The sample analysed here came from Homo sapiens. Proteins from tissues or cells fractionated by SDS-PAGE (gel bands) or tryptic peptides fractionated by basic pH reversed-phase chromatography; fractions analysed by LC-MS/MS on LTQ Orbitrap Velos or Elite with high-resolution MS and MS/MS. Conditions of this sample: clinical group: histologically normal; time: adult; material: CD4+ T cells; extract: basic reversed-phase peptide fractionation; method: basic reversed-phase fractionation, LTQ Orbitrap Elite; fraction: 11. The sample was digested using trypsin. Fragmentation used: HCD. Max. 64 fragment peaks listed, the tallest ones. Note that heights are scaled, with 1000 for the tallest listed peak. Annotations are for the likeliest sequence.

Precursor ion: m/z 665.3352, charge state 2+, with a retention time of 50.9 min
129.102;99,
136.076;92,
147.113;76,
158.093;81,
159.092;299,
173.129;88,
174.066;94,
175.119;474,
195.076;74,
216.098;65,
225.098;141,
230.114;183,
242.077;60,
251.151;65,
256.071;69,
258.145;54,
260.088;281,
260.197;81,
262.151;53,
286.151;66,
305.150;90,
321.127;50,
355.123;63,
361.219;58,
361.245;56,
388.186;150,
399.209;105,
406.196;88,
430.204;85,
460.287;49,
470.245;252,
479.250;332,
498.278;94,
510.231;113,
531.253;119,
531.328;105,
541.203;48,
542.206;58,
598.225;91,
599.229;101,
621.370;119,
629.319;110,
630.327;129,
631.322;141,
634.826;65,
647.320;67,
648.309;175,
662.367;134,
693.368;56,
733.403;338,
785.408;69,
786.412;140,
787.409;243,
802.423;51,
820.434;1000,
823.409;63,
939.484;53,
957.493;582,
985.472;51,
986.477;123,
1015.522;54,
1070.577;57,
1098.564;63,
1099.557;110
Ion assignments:
175.119  y1+
262.151  y2+
361.219  y3+
460.287  y4+
531.328  y5+
662.367  y6+
733.403  y7+
820.434  y8+
957.493  y9+
479.250  y9++
1070.577  y10+
260.088  b2+
510.231  b4+
158.093  y1-NH3+
802.423  y8-H2O+
939.484  y9-H2O+
470.245  y9-H2O++
242.077  b2-H2O+
225.098  internal HS
251.151  internal LH
Peptide: (+43.01)-DTLHSAMAVVSR (99%)
Chemical formula: C54H92N18O19S
Monoisotopic mass: 1328.6507 Da
Mass error: +3.9 ppm
Backbone bonds with an ion: 10 of 11
Precursor neutral mass: 1328.656 Da
Order not fixed by the main ion series: D1-T2